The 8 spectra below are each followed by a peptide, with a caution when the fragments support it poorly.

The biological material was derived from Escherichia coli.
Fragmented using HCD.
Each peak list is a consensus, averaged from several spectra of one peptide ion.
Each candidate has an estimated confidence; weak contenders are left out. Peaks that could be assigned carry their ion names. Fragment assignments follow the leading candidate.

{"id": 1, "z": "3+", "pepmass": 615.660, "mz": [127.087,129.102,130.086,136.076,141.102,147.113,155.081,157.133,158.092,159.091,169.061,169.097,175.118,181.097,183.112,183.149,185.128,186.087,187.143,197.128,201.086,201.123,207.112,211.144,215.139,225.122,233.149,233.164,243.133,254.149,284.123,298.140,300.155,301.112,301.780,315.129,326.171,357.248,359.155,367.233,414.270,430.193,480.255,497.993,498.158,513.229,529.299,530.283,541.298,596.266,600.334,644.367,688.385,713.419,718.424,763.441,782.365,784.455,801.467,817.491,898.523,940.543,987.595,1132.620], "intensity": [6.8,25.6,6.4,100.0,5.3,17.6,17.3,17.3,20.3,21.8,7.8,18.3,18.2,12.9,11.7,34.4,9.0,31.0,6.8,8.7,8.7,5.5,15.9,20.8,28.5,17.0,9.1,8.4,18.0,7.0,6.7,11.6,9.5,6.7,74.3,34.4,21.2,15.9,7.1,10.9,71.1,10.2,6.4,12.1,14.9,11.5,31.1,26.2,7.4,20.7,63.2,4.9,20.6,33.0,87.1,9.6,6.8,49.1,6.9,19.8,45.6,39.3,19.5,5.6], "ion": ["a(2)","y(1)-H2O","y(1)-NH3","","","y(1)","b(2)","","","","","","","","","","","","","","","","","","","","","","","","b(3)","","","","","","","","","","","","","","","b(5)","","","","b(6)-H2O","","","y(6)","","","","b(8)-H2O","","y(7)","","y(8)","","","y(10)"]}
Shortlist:
  PGETQTVSFPIDIEALK: 0.99
Modified residues: none | Protein: Periplasmic beta-glucosidase (bglX, P33363) | Protein's organism: Escherichia coli

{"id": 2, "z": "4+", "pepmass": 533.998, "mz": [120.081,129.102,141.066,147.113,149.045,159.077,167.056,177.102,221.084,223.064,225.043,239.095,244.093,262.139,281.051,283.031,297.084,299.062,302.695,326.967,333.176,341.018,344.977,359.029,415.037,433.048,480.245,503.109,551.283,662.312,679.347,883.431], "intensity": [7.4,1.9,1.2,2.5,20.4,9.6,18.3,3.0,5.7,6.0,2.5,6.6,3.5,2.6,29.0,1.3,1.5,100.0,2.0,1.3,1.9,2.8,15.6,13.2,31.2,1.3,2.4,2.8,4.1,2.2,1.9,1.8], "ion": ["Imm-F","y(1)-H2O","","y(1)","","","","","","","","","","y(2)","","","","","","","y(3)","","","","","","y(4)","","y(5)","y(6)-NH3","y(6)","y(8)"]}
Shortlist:
  NC[Carbamidomethyl]QTDFVAKDAGFQAFADK: 0.90
Modified residues: carbamidomethylation on C2 | Protein: Elongation factor Ts (tsf, P0A6P1) | Protein's organism: Escherichia coli

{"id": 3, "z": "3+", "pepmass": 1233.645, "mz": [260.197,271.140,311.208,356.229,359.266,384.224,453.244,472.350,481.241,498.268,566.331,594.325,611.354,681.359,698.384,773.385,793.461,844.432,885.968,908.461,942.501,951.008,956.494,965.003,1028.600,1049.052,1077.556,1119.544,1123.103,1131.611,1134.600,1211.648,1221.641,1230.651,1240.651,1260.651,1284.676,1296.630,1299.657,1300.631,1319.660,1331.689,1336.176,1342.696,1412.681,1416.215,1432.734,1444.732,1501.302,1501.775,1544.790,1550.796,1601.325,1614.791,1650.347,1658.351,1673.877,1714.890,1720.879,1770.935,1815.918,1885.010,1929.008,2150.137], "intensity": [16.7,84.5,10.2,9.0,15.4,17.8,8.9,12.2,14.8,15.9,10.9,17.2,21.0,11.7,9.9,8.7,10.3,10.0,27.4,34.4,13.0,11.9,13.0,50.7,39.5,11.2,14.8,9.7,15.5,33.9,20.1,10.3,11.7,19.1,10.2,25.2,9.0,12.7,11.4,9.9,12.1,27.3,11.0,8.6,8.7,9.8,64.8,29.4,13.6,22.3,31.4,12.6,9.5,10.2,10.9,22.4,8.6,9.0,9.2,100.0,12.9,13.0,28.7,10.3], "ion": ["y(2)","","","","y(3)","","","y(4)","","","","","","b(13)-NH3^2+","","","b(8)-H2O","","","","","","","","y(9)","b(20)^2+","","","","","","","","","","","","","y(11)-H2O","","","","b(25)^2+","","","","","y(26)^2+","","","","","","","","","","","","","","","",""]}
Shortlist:
  NVINLSLGFSHPVDHQLPAGITAEC[Carbamidomethyl]PTQTEIVLK: 0.55
  NVINLSGLFSHPVDHQLPAGITAEC[Carbamidomethyl]PTQTEIVLK: 0.05
  another sequence or form: 0.40

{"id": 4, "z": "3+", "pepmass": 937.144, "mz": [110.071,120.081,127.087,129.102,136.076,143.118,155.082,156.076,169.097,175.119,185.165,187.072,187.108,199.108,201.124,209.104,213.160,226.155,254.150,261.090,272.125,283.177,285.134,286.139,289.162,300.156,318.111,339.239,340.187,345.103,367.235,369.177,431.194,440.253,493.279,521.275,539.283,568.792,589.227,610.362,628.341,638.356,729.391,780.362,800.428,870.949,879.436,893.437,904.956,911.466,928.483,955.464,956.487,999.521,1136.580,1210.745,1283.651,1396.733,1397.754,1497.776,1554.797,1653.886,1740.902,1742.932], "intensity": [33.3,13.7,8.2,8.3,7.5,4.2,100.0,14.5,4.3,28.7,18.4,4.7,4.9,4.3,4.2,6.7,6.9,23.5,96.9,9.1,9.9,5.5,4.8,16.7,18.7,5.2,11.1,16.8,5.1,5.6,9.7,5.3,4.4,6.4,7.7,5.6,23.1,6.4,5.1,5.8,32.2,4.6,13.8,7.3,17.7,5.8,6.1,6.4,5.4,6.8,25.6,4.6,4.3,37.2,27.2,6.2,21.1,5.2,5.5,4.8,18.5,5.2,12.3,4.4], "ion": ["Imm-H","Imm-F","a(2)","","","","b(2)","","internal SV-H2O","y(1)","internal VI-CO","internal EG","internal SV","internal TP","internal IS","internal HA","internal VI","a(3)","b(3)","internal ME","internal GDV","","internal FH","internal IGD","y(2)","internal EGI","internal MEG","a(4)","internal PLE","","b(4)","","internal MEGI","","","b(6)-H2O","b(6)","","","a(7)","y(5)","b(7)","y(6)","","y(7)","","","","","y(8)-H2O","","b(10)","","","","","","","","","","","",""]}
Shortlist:
  PGVIGDVMEGISVGTLFHAQ[Deamidated]ATPLENR: 0.99
Modified residues: deamidation on Q20 | Protein: Glutamate 5-kinase (proB, P0A7B5) | Protein's organism: Escherichia coli

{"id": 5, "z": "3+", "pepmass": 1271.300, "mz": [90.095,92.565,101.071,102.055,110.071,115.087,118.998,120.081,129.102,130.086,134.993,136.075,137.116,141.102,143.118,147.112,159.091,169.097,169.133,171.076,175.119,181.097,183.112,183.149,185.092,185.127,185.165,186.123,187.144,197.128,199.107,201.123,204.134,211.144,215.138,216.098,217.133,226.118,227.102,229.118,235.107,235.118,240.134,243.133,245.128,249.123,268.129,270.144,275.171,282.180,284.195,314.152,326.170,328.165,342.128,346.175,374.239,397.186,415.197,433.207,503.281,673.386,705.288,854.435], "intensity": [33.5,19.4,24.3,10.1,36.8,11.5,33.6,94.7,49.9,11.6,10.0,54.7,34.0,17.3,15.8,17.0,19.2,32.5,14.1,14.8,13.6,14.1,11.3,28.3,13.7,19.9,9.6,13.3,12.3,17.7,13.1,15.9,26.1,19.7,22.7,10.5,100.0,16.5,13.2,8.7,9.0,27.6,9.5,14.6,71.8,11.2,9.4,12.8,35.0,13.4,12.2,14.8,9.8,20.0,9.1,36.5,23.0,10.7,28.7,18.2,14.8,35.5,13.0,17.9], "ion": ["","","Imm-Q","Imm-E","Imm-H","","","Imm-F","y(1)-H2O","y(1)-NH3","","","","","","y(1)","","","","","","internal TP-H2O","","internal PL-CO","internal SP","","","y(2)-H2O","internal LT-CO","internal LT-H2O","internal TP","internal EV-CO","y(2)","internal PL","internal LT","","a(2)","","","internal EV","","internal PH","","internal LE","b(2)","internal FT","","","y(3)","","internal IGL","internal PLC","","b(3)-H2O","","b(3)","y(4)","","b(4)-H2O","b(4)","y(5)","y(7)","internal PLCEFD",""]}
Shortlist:
  PFTSPLCEFDNVLLTPHIGGSTQEAQENIGLEVAGK: 0.90
Modified residues: none | Protein: D-3-phosphoglycerate dehydrogenase (serA, P0A9T0) | Protein's organism: Escherichia coli

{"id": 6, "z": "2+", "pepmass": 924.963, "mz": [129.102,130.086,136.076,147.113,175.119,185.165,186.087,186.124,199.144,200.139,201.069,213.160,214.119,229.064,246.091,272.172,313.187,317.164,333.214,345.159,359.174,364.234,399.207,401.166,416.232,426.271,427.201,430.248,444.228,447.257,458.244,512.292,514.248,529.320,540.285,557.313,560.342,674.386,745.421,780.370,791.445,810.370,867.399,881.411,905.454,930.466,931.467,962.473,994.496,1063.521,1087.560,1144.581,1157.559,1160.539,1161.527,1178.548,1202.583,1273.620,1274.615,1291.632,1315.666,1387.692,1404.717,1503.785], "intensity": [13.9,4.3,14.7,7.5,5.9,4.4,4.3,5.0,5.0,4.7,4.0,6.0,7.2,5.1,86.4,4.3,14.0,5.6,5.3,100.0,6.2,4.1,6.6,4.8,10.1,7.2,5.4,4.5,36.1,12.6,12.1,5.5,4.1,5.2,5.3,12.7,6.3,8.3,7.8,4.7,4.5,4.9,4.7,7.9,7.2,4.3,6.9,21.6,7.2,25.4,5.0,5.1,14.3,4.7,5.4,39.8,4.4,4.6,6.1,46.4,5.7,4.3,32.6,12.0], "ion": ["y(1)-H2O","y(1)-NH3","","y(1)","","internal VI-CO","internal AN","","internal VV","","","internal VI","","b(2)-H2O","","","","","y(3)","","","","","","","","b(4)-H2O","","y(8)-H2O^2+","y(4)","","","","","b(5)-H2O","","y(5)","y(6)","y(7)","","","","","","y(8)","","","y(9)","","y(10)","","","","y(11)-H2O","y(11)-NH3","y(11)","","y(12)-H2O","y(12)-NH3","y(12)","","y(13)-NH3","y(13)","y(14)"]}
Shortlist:
  MN[Deamidated]VVILDTGC[Carbamidomethyl]ANLNSVK: 0.99
Modified residues: deamidation on N2 and carbamidomethylation on C10 | Protein: Imidazole glycerol phosphate synthase subunit HisH (hisH, P60595) | Protein's organism: Escherichia coli

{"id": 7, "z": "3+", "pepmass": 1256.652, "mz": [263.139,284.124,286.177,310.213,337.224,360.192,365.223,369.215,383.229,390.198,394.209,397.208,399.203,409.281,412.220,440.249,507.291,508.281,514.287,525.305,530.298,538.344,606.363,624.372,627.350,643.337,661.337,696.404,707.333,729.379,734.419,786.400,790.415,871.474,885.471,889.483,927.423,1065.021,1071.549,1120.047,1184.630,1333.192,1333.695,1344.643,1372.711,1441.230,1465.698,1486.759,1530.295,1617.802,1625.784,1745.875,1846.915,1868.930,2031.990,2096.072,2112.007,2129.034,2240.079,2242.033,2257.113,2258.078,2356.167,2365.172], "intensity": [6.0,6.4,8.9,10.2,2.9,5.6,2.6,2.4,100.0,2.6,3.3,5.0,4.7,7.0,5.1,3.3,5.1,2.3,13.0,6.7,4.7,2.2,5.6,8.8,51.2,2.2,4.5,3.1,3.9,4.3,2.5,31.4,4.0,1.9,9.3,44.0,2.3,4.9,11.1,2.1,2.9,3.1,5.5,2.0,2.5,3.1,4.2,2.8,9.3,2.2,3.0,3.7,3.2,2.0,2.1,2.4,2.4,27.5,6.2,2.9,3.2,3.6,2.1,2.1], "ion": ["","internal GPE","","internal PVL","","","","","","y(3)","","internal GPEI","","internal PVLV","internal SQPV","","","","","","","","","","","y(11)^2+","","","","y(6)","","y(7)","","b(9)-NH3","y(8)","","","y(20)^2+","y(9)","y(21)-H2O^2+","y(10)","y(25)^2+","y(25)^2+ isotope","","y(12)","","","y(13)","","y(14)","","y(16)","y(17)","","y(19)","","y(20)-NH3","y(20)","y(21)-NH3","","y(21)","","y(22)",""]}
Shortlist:
  NGIAAIGYKSQPVLVQPGQTGAMNSTLWVGPEIQDK: 0.90
Modified residues: none | Protein: Membrane protein insertase YidC (yidC, P25714) | Protein's organism: Escherichia coli

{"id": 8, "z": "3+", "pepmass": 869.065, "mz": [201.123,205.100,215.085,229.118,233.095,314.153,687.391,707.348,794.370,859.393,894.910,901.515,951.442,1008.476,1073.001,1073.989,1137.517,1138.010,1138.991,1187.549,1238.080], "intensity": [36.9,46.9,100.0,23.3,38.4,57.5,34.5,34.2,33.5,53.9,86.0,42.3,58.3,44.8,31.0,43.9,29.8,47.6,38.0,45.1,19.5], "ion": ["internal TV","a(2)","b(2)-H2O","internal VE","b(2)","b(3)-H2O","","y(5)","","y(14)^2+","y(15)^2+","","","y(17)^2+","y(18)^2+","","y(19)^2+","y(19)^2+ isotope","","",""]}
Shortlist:
  MTVEENLAMGGFFAERDQFQER: 0.90
Modified residues: none | Protein: High-affinity branched-chain amino acid transport ATP-binding protein LivF (livF, P22731) | Protein's organism: Escherichia coli